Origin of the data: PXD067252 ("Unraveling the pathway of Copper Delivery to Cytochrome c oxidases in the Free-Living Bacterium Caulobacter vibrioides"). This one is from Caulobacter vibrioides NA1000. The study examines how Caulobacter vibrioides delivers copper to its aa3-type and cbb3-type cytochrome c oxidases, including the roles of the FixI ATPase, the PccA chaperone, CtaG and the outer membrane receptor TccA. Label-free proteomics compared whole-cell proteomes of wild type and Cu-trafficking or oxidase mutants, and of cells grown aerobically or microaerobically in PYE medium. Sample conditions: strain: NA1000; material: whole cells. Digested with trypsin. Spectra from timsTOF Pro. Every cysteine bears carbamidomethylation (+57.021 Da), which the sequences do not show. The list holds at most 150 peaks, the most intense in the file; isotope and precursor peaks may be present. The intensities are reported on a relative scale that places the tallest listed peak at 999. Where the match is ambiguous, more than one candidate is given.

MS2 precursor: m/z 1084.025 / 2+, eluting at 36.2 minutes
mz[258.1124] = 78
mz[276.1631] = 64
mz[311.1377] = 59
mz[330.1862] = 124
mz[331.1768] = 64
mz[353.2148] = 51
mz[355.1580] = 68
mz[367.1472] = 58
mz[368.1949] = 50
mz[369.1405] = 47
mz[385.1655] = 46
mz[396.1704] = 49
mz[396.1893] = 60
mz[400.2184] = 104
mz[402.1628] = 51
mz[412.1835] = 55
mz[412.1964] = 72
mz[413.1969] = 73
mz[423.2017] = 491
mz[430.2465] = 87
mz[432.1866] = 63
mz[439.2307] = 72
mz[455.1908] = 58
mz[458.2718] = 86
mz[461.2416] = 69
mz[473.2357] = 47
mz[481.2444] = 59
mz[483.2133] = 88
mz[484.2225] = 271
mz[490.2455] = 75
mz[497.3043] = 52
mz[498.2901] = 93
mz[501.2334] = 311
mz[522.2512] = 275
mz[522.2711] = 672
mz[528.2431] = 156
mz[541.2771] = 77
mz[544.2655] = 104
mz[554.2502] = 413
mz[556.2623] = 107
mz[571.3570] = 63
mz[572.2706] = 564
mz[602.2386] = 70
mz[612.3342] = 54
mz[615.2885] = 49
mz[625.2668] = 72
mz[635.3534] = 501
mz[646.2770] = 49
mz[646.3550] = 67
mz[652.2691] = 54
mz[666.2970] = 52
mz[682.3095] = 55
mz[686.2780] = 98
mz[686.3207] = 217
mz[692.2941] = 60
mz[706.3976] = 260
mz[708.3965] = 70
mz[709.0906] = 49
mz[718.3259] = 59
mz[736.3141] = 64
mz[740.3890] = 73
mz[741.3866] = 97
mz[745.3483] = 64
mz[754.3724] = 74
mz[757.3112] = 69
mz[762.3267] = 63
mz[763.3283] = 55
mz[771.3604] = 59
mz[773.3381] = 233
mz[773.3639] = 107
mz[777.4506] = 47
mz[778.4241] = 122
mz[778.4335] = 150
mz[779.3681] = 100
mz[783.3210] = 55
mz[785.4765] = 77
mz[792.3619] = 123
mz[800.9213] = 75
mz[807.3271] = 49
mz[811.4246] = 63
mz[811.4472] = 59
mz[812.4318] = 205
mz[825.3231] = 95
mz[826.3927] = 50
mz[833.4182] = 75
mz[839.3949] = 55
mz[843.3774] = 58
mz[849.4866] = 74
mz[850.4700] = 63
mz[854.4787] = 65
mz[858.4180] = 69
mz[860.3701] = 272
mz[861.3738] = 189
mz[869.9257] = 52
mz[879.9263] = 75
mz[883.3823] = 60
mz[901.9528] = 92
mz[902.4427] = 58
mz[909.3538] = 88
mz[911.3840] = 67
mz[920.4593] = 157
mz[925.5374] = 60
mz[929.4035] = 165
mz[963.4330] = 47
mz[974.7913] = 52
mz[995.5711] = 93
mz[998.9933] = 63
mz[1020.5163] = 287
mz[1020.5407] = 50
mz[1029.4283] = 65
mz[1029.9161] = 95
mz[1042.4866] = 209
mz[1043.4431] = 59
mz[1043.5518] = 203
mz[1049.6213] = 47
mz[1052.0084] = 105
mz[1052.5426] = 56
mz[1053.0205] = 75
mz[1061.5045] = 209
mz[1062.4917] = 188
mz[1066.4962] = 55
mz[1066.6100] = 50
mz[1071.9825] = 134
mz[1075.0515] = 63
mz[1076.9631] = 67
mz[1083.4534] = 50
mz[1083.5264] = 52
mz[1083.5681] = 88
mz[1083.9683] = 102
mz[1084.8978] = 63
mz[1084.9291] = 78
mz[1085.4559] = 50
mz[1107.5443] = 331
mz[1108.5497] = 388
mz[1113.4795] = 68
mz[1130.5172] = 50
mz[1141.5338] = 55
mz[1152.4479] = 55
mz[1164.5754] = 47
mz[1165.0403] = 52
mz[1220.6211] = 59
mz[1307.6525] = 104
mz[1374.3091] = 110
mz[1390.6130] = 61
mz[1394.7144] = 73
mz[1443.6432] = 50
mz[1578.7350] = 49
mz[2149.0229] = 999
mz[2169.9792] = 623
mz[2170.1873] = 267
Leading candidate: DGGVTAANSSSISDGAAALVM[+15.9949]TR [firm, 99%]
Modified residues: oxidation on M21; Molecular formula: C86H147N27O36S; Theoretical neutral mass: 2166.0223 Da; Explained intensity: 38%; Cleavages seen: 14 of 22; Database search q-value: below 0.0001; From protein: Acetyl-CoA acetyltransferase (CCNA_00938, A0A0H3C4Z7); Residues: 241-263; Species: Caulobacter vibrioides; Precursor neutral mass: 2166.035 Da
Interpreted peaks:
276.1631 → y2
311.1377 → b4-H2O
412.1835 → b5-H2O
423.2017 → y3
458.2718 → y4-CH4SO
461.2416 → LVM[+15.9949]T internal
473.2357 → a6
483.2133 → b6-H2O
501.2334 → b6
522.2711 → y4
554.2502 → b7-H2O
571.3570 → y5-CH4SO
572.2706 → b7
635.3534 → y5
686.3207 → b8
706.3976 → y6
745.3483 → a9
773.3381 → b9
860.3701 → b10
861.3738 → b10 M+1
929.4035 → b11-H2O
1020.5163 → y10
1042.4866 → b12-H2O
1043.5518 → y11-CH4SO
1107.5443 → y11
1108.5497 → y11 M+1
1130.5172 → b13-NH3
1220.6211 → y12
1307.6525 → y13
1390.6130 → b16
1394.7144 → y14
1443.6432 → b17-H2O
1578.7350 → y16-NH3